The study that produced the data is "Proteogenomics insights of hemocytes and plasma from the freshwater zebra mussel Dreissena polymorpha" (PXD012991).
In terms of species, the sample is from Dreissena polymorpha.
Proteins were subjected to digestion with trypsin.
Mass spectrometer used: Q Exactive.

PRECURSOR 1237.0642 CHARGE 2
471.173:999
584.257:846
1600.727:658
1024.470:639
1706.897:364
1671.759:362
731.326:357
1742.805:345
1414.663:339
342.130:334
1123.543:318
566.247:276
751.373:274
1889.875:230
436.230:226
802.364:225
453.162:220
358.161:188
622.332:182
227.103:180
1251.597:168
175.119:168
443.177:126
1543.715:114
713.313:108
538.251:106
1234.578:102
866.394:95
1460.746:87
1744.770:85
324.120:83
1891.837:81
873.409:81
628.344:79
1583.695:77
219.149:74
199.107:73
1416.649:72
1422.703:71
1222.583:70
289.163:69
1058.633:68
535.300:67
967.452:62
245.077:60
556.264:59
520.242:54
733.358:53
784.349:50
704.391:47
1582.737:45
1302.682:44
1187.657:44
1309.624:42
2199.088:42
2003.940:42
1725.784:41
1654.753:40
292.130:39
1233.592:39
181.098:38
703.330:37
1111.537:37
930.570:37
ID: (+26)-EADELFAAGEYQVGTDESVFNR (high, 90%)
Modifications: an acetaldehyde adduct on the N-terminus
Intensity explained: 85%
Protein match: Annexin (DPMN_098065, A0A9D4R6A9)
Organism: Dreissena polymorpha
Order taken from the database: E1-A2
Fragment annotation: {"y1": 175.12, "a2": 199.11, "b2": 227.10, "internal-DE": 245.08, "y2": 289.16, "internal-YQ": 292.13, "b3-H2O": 324.12, "b3": 342.13, "internal-DEL": 358.16, "y3": 436.23, "a4": 443.18, "b4-H2O": 453.16, "b4": 471.17, "internal-EYQV": 520.24, "y4": 535.30, "a5": 556.26, "b5-H2O": 566.25, "b5": 584.26, "y5": 622.33, "a6": 703.33, "b6-H2O": 713.31, "b6": 731.33, "y6-H2O": 733.36, "y6": 751.37, "b7-H2O": 784.35, "b7": 802.36, "y7": 866.39, "b8": 873.41, "y8": 967.45, "y9": 1024.47, "y10": 1123.54, "y11-H2O": 1233.59, "y11-NH3": 1234.58, "y11": 1251.60, "y12": 1414.66, "y13": 1543.72, "y14-NH3": 1583.70, "y14": 1600.73, "y15-NH3": 1654.75, "y15": 1671.76, "y16-NH3": 1725.78, "y16": 1742.81, "y17": 1889.88}